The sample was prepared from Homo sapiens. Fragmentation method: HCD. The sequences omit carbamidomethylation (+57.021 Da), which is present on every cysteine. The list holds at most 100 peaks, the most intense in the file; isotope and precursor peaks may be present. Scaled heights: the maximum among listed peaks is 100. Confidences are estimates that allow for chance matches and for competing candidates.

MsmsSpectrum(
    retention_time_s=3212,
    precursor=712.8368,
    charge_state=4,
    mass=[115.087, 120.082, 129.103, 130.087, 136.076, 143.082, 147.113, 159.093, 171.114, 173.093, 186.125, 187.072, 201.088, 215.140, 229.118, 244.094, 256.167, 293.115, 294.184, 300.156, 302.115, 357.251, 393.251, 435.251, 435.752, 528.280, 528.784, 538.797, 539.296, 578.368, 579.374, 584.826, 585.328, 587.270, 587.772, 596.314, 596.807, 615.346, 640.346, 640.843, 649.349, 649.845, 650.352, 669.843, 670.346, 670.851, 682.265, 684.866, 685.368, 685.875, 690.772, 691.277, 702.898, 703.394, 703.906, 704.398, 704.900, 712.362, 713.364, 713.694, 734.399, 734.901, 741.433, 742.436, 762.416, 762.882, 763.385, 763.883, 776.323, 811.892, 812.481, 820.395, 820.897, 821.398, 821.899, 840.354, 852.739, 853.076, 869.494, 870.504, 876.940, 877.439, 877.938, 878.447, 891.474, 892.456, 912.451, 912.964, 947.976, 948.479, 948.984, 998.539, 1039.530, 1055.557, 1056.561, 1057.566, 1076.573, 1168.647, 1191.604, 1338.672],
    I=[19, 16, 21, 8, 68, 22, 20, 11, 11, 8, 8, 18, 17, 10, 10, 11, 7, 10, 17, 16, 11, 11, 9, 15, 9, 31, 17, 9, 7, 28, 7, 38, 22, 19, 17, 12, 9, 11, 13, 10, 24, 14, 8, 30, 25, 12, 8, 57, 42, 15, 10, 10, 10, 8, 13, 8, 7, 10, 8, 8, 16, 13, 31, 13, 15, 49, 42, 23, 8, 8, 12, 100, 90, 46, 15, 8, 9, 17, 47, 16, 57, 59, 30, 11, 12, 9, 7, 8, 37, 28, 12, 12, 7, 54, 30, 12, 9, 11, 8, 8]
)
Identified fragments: 147.113 y1 +K, 294.184 y2 +F, 393.251 y3 +V, 578.368 y5 +GK, 741.433 y6 +Y, 812.481 y7 +A, 869.494 y8 +G, 435.251 y8++, 998.539 y9 +E, 1055.557 y10 +G, 528.280 y10++, 1168.647 y11 +I, 584.826 y11++, 649.349 y12++ +E, 684.866 y13++ +A, 734.399 y14++ +V, 171.114 b2 +GL, 129.103 y1-H2O, 130.087 y1-NH3, 640.346 y12-H2O++, 244.094 internal GEG, 300.156 internal VAE, 120.082 Imm-F, 136.076 Imm-Y, 435.752 y8++ isotope, 528.784 y10++ isotope, 579.374 y5 isotope, 585.328 y11++ isotope, 640.843 y12-H2O++ isotope, 649.845 y12++ isotope, 650.352 y12++ 2nd isotope, 685.368 y13++ isotope, 685.875 y13++ 2nd isotope, 734.901 y14++ isotope, 742.436 y6 isotope, 870.504 y8 isotope, 1056.561 y10 isotope, 1057.566 y10 2nd isotope
Proposed sequence: GLCRADQQYECVAEIGEGAYGKVFK - 90%
Theoretical neutral mass: 2847.3320 Da
Mass error: -4.9 ppm
Explained intensity: 42%
Bonds covered: 14 of 24
Source protein: Cyclin-dependent kinase 6 (CDK6, Q00534)
Protein positions: 5-29
Protein's organism: Homo sapiens
Precursor neutral mass: 2847.318 Da